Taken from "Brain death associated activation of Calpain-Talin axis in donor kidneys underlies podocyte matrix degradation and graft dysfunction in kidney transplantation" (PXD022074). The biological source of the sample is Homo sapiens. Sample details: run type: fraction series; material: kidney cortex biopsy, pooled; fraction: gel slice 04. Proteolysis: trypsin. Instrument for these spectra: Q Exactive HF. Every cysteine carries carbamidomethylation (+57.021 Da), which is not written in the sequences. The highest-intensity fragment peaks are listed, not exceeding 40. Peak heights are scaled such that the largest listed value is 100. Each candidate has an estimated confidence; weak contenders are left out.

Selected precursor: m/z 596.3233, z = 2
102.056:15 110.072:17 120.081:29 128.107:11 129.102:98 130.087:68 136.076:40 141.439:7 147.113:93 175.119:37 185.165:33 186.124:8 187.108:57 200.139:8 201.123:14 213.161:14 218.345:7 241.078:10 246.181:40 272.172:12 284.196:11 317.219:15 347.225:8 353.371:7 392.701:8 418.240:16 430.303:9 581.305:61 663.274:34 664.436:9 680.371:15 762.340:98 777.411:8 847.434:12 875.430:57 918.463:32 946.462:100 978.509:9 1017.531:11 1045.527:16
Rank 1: unknown
Neutral mass: 1190.632 Da